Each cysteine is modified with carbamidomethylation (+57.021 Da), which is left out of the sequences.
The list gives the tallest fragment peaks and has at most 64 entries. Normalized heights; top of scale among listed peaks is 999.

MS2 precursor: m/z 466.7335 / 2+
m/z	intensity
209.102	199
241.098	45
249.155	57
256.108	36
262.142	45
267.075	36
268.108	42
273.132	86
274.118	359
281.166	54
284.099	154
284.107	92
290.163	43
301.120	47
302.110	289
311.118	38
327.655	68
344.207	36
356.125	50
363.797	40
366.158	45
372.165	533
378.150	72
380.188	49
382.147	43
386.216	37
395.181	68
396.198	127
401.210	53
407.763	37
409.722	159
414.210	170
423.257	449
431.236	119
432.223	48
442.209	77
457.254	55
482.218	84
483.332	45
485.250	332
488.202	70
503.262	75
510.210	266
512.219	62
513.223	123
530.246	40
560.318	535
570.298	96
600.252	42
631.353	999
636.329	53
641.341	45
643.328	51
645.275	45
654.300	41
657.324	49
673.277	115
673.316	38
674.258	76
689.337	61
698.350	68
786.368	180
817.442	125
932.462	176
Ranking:
1. DWAHYLK (secure, 99%)
Mods: none
Elemental formula: C45H61N11O11
Calculated monoisotopic mass: 931.4552 Da
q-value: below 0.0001
Residues whose order the peaks leave open: none
Interpreted peaks: 423.26 [y3], 560.32 [y4], 631.35 [y5], 817.44 [y6], 302.11 [b2], 510.21 [b4], 673.28 [b5], 786.37 [b6], 284.11 [b2-H2O], 274.12 [a2], 645.28 [a5], 932.46 [prec], 209.10 [int(AH)], 372.17 [int(AHY)], 395.18 [int(WAH)], 414.21 [int(HYL)], 485.25 [int(AHYL)]

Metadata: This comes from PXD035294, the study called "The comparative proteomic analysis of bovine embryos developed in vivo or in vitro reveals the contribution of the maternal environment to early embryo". Organism of origin: Bos taurus. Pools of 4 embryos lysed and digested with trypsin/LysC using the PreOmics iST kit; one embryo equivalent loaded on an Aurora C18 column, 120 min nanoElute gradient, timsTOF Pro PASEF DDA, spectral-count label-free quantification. Conditions of this sample: material: pool of 4 embryos; time: blastocyst. The digestion used trypsin. For these measurements the instrument was timsTOF.